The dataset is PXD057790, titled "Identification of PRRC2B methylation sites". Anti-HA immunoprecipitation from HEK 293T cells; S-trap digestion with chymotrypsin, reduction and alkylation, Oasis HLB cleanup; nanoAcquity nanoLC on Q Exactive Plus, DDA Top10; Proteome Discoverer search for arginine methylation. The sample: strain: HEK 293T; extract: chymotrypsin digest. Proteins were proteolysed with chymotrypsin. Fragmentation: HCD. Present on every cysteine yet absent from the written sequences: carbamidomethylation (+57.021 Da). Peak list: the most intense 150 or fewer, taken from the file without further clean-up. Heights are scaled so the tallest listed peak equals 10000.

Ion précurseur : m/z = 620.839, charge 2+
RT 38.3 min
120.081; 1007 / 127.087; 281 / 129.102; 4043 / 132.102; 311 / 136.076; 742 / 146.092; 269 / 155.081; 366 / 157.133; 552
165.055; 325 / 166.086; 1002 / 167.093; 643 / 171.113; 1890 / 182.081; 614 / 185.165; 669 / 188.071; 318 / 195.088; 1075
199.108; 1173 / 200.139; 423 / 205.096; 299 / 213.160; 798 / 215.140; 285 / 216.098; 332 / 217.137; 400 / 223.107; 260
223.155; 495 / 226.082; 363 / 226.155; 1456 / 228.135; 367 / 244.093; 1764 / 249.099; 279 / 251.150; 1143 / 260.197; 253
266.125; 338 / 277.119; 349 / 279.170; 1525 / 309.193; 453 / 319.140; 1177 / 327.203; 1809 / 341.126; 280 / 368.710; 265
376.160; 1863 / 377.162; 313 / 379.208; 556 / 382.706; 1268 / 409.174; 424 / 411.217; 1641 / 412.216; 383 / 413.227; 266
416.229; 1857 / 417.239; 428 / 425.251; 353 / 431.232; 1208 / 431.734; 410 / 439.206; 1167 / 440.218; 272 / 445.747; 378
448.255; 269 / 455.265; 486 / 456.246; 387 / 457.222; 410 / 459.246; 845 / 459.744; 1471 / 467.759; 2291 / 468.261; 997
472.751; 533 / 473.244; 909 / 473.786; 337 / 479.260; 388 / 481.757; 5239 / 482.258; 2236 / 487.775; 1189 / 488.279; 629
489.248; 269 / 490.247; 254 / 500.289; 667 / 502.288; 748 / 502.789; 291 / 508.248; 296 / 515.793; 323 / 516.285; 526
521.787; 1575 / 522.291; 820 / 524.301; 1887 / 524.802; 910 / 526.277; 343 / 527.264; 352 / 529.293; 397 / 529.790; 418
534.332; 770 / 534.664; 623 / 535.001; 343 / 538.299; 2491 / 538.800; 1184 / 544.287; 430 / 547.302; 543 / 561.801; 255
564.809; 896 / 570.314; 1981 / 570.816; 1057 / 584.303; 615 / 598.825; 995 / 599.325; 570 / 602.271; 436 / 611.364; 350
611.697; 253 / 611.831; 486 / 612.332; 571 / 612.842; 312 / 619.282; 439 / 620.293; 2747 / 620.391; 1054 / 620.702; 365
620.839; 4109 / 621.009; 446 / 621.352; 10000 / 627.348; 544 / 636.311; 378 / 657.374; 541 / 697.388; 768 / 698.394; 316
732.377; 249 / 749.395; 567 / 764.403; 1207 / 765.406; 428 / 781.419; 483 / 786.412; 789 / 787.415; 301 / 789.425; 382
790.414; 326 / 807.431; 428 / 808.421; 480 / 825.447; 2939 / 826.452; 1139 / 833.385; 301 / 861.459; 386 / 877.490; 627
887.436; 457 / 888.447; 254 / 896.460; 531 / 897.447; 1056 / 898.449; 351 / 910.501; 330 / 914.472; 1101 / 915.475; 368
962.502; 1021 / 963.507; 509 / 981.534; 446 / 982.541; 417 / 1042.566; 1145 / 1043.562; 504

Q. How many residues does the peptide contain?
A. Residue count: 10.

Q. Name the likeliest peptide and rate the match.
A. TPKQEIQHLF (secure)

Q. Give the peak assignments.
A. 120.08 [imm(F)], 166.09 [y1], 171.11 [a2], 199.11 [b2], 223.16 [internal HL-CO], 226.16 [internal PK], 251.15 [internal HL], 266.13 [internal QH], 279.17 [y2], 309.19 [b3-H2O], 327.20 [b3], 379.21 [internal IQH], 413.23 [b7^2], 416.23 [y3], 455.27 [b4], 472.75 [b8-H2O^2], 473.24 [b8-NH3^2], 481.76 [b8^2], 482.26 [b8^2 iso1], 508.25 [internal EIQH], 521.79 [y8^2], 522.29 [y8^2 iso1], 526.28 [y4-H2O], 527.26 [y4-NH3], 529.29 [b9-H2O^2], 529.79 [b9-NH3^2], 538.30 [b9^2], 538.80 [b9^2 iso1], 544.29 [y4], 561.80 [y9-NH3^2], 570.31 [y9^2], 570.82 [y9^2 iso1], 584.30 [b5], 611.83 [parent-H2O^2], 612.33 [parent-H2O^2 iso1], 620.84 [parent^2], 657.37 [y5], 697.39 [b6], 698.39 [b6 iso1], 786.41 [y6], 787.42 [y6 iso1], 807.43 [b7-H2O], 808.42 [b7-NH3], 825.45 [b7], 826.45 [b7 iso1], 896.46 [y7-H2O], 897.45 [y7-NH3], 898.45 [y7-NH3 iso1], 914.47 [y7], 915.48 [y7 iso1], 962.50 [b8], 963.51 [b8 iso1], 1042.57 [y8], 1043.56 [y8 iso1]